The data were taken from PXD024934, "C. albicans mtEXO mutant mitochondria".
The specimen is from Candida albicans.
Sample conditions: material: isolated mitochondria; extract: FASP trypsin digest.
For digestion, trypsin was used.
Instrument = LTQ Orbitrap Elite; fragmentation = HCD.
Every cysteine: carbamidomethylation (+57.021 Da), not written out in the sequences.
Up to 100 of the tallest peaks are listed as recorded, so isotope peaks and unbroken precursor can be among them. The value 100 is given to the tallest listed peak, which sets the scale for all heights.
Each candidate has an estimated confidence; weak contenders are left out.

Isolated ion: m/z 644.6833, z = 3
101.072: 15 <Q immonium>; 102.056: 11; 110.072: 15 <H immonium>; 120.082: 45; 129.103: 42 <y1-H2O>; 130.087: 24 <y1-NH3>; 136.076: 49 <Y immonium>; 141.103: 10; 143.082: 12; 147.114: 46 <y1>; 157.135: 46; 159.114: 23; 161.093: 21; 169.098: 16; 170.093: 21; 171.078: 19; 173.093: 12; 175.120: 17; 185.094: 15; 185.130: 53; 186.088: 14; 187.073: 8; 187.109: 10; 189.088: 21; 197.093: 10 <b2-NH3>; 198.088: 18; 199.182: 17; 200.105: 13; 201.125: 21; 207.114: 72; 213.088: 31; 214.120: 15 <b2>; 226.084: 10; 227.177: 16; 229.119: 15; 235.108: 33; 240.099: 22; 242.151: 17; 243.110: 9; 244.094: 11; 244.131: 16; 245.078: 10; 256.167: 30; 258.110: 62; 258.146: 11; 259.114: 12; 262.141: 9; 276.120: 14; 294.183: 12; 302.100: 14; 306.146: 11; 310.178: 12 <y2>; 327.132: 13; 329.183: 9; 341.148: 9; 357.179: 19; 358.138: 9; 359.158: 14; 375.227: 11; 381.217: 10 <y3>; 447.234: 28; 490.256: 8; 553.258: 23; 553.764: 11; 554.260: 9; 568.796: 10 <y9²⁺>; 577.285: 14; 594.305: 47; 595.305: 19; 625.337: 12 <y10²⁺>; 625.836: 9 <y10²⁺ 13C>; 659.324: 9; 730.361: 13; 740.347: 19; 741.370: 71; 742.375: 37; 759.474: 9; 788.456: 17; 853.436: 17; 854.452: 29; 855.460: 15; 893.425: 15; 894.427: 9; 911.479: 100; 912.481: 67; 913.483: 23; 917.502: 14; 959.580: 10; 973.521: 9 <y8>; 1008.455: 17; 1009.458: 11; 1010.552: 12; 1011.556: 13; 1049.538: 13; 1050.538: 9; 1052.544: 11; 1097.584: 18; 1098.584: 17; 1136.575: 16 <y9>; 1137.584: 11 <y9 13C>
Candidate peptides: {"VNQDILLYDNHLIAYK": "very likely, 90%"}
Modifications: none
Precursor mass error: +6.6 ppm
Explained intensity: 15%
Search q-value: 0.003
Protein: Coatomer subunit zeta (CAALFM_CR03600CA, Q5A006)
Organism: Candida albicans
Order not fixed by the main ion series: V1-N2, Q3-L6, D9-I13
Apparently also in the isolation window: TSSVGLFFGAGSR/2 at m/z 643.33, with y1 175.120 | b2 189.088 | b3 276.120 | y5 447.234 | y6 594.305 | y7 741.370 | y8 854.452 | y9 911.479 | y10 1010.552 | y11 1097.584